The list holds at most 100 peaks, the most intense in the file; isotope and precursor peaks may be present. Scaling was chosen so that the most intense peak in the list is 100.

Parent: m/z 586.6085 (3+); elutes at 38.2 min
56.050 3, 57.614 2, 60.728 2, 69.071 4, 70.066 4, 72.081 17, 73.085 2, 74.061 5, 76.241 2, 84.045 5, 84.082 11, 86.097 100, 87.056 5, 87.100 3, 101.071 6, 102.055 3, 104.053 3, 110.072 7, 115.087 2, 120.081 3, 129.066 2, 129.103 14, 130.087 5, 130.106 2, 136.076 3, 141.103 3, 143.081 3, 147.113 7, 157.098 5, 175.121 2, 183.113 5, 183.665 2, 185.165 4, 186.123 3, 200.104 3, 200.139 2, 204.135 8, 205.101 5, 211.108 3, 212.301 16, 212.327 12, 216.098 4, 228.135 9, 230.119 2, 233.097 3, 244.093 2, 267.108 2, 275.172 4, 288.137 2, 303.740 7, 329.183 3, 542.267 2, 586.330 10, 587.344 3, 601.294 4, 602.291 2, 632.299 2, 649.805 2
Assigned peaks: y1 +K at 147.113, y1 2+ at 74.061, y2 +G at 204.135, y3 +A at 275.172, y6 +NEN at 632.299, y12 2+ at 649.805, b2 +IN at 228.135, b3 +T at 329.183, y1-H2O at 129.103, y1-NH3 at 130.087, y2-H2O at 186.123, b2-NH3 at 211.108, a2 at 200.139, int. AG-CO at 101.071, int. AG at 129.066, int. TM-CO at 205.101, int. NT at 216.098, int. TM at 233.097, int. NE at 244.093, imm(E-H2O) at 84.045, imm(K-NH3) at 84.082, imm(L/I) at 86.097, imm(N) at 87.056, imm(E) at 102.055, imm(M) at 104.053, imm(H) at 110.072, imm(L/I) 13C at 87.100, y1-H2O 13C at 130.106
Peptide matches:
1) INTMTEDAHLNENAGK [high, 90%]
Molecular formula: C71H116N22O28S; Theoretical neutral mass: 1756.8050 Da; Bond coverage: 7 of 15; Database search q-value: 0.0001; Order taken from the database: I1-N2, T5-L10, N11-N13

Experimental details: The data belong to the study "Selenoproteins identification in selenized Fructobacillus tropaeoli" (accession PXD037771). This sample is of Fructobacillus tropaeoli origin. Experimental condition: strain: CRL 2034; material: cell-free extract; medium: MRSf; time: 24 h growth; extract: size-exclusion chromatography selenium peak fraction, trypsin digest. Proteolysis: trypsin. Measured on Q Exactive HF (HCD).